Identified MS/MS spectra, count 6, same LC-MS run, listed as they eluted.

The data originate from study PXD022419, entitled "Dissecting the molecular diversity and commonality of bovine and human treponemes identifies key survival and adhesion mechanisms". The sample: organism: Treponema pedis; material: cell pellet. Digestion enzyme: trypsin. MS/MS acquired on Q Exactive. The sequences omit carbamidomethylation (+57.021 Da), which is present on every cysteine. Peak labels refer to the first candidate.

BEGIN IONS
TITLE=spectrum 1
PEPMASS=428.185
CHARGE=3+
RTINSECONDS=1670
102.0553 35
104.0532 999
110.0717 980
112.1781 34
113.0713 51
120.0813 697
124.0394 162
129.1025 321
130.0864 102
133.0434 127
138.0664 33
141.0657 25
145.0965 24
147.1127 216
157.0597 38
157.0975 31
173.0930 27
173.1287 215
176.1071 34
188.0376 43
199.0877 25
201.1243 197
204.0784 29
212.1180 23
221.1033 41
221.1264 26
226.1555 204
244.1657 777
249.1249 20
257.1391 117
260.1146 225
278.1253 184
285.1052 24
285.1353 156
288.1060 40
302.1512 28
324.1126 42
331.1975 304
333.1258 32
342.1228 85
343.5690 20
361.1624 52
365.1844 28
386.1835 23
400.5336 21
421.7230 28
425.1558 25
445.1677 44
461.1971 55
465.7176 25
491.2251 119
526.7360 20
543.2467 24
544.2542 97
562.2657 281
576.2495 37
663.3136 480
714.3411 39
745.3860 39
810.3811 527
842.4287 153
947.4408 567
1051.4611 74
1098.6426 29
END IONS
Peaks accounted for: 147.1127 -> y1 | 244.1657 -> y2 | 331.1975 -> y3 | 491.2251 -> y4 | 562.2657 -> y5 | 663.3136 -> y6 | 810.3811 -> y7 | 947.4408 -> y8 | 576.2495 -> y10²⁺ | 129.1025 -> y1-H2O | 130.0864 -> y1-NH3 | 226.1555 -> y2-H2O | 157.0975 -> y3-H2O²⁺ | 544.2542 -> y5-H2O | 145.0965 -> internal-TA-CO | 173.0930 -> internal-TA | 221.1264 -> internal-FT-CO | 249.1249 -> internal-FT | 257.1391 -> internal-HF-CO | 285.1353 -> internal-HF | 342.1228 -> internal-GM(+15.99)H | 386.1835 -> internal-HFT | 104.0532 -> immonium M | 110.0717 -> immonium H | 120.0813 -> immonium F | 133.0434 -> immonium C(cam)
Peptide candidates:
  MGM(+15.99)HFTACSPK, 0.90
  M(+15.99)GMHFTACSPK, 0.10

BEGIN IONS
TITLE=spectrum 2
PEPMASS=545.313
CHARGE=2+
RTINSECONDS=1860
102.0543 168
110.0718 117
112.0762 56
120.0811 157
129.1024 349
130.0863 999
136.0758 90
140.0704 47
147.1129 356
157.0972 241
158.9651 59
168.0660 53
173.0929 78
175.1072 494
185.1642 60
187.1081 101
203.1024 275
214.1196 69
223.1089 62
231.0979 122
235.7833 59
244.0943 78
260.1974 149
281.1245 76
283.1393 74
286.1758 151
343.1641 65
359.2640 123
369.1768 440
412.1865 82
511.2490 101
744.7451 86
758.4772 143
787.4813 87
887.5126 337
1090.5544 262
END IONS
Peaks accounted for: 147.1129 -> y1 | 260.1974 -> y2 | 359.2640 -> y3 | 758.4772 -> y7 | 887.5126 -> y8 | 203.1024 -> b2 | 129.1024 -> y1-H2O | 130.0863 -> y1-NH3 | 175.1072 -> a2 | 187.1081 -> internal-VS | 214.1196 -> internal-NV | 231.0979 -> internal-TE | 244.0943 -> internal-EN | 286.1758 -> internal-VSV | 102.0543 -> immonium E
Peptide candidates:
  TTENVSVVIK, 0.99

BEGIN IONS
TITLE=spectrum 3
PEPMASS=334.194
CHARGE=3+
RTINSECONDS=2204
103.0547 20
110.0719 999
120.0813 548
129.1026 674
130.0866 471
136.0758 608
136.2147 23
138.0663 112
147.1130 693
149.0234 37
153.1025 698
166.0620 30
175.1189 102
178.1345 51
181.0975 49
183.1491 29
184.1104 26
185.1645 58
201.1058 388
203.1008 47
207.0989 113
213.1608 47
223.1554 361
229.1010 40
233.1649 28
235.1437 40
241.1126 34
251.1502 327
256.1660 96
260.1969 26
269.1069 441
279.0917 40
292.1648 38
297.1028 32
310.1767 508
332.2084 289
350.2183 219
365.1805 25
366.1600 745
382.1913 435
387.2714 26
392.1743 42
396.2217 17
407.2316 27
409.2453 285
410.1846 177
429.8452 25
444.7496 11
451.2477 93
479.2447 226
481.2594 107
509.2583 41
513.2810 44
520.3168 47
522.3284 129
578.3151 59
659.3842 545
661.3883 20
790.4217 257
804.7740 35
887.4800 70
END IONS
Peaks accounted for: 147.1130 -> y1 | 310.1767 -> y2 | 409.2453 -> y3 | 522.3284 -> y4 | 659.3842 -> y5 | 790.4217 -> y6 | 887.4800 -> y7 | 479.2447 -> b4 | 129.1026 -> y1-H2O | 130.0866 -> y1-NH3 | 292.1648 -> y2-H2O | 183.1491 -> a2 | 451.2477 -> a4 | 185.1645 -> internal-IV-CO | 201.1058 -> internal-PM-CO | 213.1608 -> internal-IV | 223.1554 -> internal-HI-CO | 229.1010 -> internal-PM | 241.1126 -> internal-MH-CO | 251.1502 -> internal-HI | 269.1069 -> internal-MH | 350.2183 -> internal-HIV | 366.1600 -> internal-PMH | 382.1913 -> internal-MHI | 481.2594 -> internal-MHIV | 513.2810 -> internal-HIVY | 578.3151 -> internal-PMHIV | 110.0719 -> immonium H | 136.0758 -> immonium Y
Peptide candidates:
  IPMHIVYK, 0.99

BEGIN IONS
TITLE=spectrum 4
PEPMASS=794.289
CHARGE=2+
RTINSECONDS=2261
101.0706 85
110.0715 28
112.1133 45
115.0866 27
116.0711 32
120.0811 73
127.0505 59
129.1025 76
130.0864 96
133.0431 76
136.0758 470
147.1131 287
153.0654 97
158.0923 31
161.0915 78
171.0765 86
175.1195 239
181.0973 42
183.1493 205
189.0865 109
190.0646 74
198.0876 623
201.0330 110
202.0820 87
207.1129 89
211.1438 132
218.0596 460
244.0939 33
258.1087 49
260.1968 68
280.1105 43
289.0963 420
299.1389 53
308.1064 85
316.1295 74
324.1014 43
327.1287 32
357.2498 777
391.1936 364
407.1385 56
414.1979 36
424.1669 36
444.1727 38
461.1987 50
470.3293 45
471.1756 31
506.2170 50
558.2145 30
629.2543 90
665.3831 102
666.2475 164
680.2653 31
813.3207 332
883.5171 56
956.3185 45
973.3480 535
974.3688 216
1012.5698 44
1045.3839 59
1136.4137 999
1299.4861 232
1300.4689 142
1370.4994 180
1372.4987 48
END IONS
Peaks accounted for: 175.1195 -> y1 | 391.1936 -> y3 | 506.2170 -> y4 | 666.2475 -> y5 | 813.3207 -> y6 | 973.3480 -> y7 | 1136.4137 -> y8 | 1299.4861 -> y9 | 1370.4994 -> y10 | 218.0596 -> b2 | 289.0963 -> b3 | 158.0923 -> y1-NH3 | 956.3185 -> y7-NH3 | 190.0646 -> a2 | 280.1105 -> internal-CF-CO | 308.1064 -> internal-CF | 324.1014 -> internal-YC | 120.0811 -> immonium F | 133.0431 -> immonium C(cam) | 136.0758 -> immonium Y
Peptide candidates:
  GCAYYCFCDSER, 0.99

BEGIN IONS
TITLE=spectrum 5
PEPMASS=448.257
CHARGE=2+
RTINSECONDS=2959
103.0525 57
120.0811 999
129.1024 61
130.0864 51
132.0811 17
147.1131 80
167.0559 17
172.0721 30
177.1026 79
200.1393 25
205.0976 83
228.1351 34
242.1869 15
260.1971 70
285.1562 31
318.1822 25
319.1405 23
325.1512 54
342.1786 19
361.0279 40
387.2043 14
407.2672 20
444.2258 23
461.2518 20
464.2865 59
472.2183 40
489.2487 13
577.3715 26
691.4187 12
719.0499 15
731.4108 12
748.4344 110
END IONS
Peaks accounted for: 147.1131 -> y1 | 260.1971 -> y2 | 407.2672 -> y3 | 464.2865 -> y4 | 577.3715 -> y5 | 691.4187 -> y6 | 748.4344 -> y7 | 205.0976 -> b2 | 319.1405 -> b3 | 489.2487 -> b5 | 129.1024 -> y1-H2O | 130.0864 -> y1-NH3 | 242.1869 -> y2-H2O | 731.4108 -> y7-NH3 | 472.2183 -> b5-NH3 | 177.1026 -> a2 | 461.2518 -> a5 | 172.0721 -> internal-GN | 200.1393 -> internal-NL-CO | 228.1351 -> internal-NL | 285.1562 -> internal-GNL | 318.1822 -> internal-LGF | 342.1786 -> internal-GNLG | 120.0811 -> immonium F
Peptide candidates:
  FGNLGFLK, 0.99

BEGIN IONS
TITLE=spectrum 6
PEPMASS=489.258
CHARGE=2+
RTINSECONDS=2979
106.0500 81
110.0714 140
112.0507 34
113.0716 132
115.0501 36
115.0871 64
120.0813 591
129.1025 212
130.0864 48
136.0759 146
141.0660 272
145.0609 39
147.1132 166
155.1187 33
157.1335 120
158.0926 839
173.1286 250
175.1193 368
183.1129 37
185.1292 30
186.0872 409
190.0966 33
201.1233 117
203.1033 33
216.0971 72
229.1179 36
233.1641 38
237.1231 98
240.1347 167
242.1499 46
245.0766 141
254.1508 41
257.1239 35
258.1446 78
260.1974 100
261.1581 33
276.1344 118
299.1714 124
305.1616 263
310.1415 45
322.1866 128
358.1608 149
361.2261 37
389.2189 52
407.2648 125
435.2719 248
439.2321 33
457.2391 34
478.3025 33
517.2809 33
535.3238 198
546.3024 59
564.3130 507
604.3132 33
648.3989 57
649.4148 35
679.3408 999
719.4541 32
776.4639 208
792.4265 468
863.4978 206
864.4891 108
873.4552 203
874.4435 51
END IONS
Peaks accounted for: 175.1193 -> y1 | 322.1866 -> y2 | 435.2719 -> y3 | 564.3130 -> y4 | 679.3408 -> y5 | 792.4265 -> y6 | 186.0872 -> b2 | 299.1714 -> b3 | 305.1616 -> y2-NH3 | 546.3024 -> y4-H2O | 158.0926 -> a2 | 157.1335 -> internal-AI-CO | 185.1292 -> internal-AI | 229.1179 -> internal-ID | 233.1641 -> internal-IF-CO | 245.0766 -> internal-DE | 261.1581 -> internal-IF | 358.1608 -> internal-IDE | 120.0813 -> immonium F
Peptide candidates:
  NAIDEIFR, 0.99
Likely co-fragmented peptide: LSGAIGAFLK, 2+, precursor 488.80. Ions: 147.1132 -> y1 | 201.1233 -> b2 | 258.1446 -> b3 | 260.1974 -> y2 | 407.2648 -> y3 | 478.3025 -> y4 | 535.3238 -> y5 | 776.4639 -> y8 | 863.4978 -> y9